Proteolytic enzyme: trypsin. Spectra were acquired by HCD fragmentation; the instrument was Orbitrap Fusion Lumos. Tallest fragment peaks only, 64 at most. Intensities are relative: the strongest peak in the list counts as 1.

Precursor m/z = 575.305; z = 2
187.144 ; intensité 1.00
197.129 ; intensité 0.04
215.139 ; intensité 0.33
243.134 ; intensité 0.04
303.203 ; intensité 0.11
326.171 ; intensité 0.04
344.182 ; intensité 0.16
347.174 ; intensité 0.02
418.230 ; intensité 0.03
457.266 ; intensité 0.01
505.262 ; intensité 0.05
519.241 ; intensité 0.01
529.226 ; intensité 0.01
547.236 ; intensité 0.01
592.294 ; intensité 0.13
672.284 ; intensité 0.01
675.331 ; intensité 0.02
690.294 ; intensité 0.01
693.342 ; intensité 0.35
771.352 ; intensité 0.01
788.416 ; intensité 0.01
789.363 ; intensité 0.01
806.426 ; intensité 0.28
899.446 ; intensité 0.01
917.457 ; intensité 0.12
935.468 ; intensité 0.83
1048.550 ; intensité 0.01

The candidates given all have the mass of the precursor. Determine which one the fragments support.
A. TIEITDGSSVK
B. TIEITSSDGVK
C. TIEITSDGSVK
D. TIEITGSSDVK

Option B, TIEITSSDGVK. b and y ions matched to peaks: 9 for A, 12 for B, 10 for C and 9 for D.

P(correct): 99%
Annotation: 187.144 [a2], 197.129 [b2-H2O], 215.139 [b2], 243.134 [internal IE], 303.203 [y3], 326.171 [b3-H2O], 344.182 [b3], 347.174 [y7^2], 418.230 [y4], 457.266 [b4], 505.262 [y5], 592.294 [y6], 675.331 [y7-H2O], 693.342 [y7], 788.416 [y8-H2O], 806.426 [y8], 917.457 [y9-H2O], 935.468 [y9], 1048.550 [y10]